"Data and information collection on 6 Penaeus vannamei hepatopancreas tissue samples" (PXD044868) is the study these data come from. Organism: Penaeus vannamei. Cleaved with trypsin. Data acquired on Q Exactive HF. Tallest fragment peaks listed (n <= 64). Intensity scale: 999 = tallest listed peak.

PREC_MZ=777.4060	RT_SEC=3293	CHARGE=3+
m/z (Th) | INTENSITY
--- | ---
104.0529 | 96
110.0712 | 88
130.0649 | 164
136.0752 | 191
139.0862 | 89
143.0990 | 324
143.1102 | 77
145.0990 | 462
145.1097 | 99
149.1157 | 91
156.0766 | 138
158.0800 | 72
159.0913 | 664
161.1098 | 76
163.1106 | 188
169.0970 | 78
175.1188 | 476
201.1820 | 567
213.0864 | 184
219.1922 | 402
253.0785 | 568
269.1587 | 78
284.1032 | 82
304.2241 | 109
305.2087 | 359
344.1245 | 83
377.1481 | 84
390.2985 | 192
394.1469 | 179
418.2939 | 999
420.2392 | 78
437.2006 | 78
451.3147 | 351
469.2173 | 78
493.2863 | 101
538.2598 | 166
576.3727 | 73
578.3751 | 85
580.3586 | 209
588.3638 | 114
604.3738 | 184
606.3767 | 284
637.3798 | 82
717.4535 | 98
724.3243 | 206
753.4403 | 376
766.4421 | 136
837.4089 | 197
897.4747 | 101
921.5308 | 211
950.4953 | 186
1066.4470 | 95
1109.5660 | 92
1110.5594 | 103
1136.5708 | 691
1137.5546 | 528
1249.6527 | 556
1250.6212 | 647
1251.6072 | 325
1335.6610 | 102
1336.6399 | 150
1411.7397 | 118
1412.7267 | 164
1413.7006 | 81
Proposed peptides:
1. [iTRAQ8plex]-TSIFPAWNPDMWEK[iTRAQ8plex] (confidence 0.99)
Modified residues: an iTRAQ 8-plex tag on the N-terminus and an iTRAQ 8-plex tag on K14
Chemical formula: C95[13C]14H160N24[15N]2O28S
Precursor mass error: -2.8 ppm
Bond coverage: 9 of 13
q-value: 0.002
Protein match: Gelsolin (C7M84_011321, A0A3R7MUZ7)
Protein's organism: Penaeus vannamei
Interpreted peaks: immonium M 104.0529 | immonium W 159.0913 | cleaved tag 305.2087 | y1 451.3147 | b2 493.2863 | a3 578.3751 | y2 580.3586 | b3-H2O 588.3638 | b3 606.3767 | b4 753.4403 | y3 766.4421 | y4 897.4747 | b6 921.5308 | y6 1109.5660